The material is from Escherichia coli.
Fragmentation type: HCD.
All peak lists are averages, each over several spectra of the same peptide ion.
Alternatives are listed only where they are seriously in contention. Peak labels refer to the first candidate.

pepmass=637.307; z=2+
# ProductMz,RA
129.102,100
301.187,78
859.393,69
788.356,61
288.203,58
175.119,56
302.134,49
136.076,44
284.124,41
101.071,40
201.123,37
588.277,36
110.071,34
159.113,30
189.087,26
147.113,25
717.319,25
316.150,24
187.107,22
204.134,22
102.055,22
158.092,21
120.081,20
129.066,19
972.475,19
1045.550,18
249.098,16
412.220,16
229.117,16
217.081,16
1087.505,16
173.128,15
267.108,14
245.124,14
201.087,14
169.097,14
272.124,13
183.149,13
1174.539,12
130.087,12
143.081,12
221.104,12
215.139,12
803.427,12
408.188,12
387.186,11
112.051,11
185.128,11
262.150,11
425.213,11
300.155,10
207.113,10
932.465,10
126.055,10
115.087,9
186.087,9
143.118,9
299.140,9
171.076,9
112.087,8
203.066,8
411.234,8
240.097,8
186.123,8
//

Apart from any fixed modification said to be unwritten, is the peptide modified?
None to report.

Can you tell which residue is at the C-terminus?
It is arginine (R).

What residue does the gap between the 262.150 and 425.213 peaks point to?
The interval measures 163.063 and matches tyrosine (Y), residue mass 163.063.

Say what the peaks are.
{"102.055": "Imm-E", "112.087": "Imm-R-NH3", "136.076": "Imm-Y", "158.092": "y1-NH3", "159.113": "a2", "169.097": "b2-H2O", "175.119": "y1", "187.107": "b2", "245.124": "y2-NH3", "262.150": "y2", "272.124": "int. AAE", "284.124": "b3-H2O", "300.155": "int. DLA", "302.134": "b3", "316.150": "int. SDL", "387.186": "int. SDLA", "408.188": "y3-NH3", "425.213": "y3", "588.277": "y4", "717.319": "y5", "788.356": "y6", "859.393": "y7", "972.475": "y8", "1087.505": "y9", "1174.539": "y10"}

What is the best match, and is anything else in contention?
VSDLAAEYYSR
Est. probability: 99%

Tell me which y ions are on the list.
y1, y2, y3, y4, y5, y6, y7, y8, y9 and y10.

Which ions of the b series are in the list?
b2 and b3.

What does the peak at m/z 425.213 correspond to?
That's y3 at m/z 425.213, in other words the last 3 residues (YSR), charge 1+.